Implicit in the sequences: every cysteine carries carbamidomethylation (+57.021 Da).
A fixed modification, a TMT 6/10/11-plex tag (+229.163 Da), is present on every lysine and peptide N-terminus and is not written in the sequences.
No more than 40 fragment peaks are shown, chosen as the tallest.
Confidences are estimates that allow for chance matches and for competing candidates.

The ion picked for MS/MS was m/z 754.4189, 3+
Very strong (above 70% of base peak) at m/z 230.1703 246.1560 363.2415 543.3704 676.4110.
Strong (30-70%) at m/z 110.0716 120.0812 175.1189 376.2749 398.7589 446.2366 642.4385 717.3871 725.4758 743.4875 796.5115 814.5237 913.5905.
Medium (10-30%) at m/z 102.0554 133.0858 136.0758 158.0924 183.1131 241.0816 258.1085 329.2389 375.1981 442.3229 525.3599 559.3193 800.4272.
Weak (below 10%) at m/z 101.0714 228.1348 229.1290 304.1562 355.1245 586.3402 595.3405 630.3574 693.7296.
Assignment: VLTVTAVQENLM[+15.9949]SALAEAR (confidence 0.99)
Modifications: oxidation on M12
Formula: C94[13C]4H170N25[15N]O32S
Precursor mass error: +2.2 ppm
Cleavages seen: 14 of 18
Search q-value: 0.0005
Taxon: Mus musculus
Stretches of unproven order: Q8-M12
Identified fragments:
101.0714,immonium Q
102.0554,immonium E
158.0924,y1-NH3
175.1189,y1
228.1348,int. VQ
229.1290,y2-NH3
230.1703,tag ion
246.1560,y2
258.1085,int. QE
329.2389,b1
375.1981,y3
442.3229,b2
446.2366,y4
525.3599,b3-H2O
543.3704,b3
559.3193,y5
630.3574,y6
642.4385,b4
717.3871,y7
725.4758,b5-H2O
743.4875,b5
796.5115,b6-H2O
800.4272,y8-CH4SO
814.5237,b6
913.5905,b7

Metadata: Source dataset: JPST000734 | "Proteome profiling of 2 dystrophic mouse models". The sample comes from Mus musculus. Digested with trypsin. Fragment spectra were generated by HCD and measured on Q Exactive.